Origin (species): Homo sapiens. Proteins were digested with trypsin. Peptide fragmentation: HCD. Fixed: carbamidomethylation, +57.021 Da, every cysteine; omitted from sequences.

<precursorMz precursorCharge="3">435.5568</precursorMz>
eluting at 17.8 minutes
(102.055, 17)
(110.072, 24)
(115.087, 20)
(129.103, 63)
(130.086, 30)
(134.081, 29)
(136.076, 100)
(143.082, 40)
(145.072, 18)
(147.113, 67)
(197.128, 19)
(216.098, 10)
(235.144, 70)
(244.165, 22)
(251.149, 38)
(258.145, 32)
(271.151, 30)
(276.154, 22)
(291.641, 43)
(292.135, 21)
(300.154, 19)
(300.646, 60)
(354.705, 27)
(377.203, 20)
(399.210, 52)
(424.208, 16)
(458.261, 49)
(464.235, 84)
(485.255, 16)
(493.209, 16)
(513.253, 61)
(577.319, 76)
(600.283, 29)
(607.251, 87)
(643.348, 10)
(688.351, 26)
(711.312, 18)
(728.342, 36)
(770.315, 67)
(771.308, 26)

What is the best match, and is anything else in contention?
RNQNSQISTEK (99%)

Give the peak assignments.
y1	147.113
y2	276.154
y3	377.203
y4	464.235
y5	577.319
b2	271.151
b3	399.210
b4	513.253
b5	600.283
b5²⁺	300.646
b6	728.342
y1-H2O	129.103
y1-NH3	130.086
y2-H2O	258.145
y6-NH3	688.351
b5-H2O²⁺	291.641
b5-NH3²⁺	292.135
b6-NH3	711.312
a4	485.255
int(SQ)	216.098
E immonium	102.055

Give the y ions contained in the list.
y1, y2, y3, y4 and y5.

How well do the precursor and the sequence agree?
+0.4 ppm, based on a calculated m/z of 435.5566.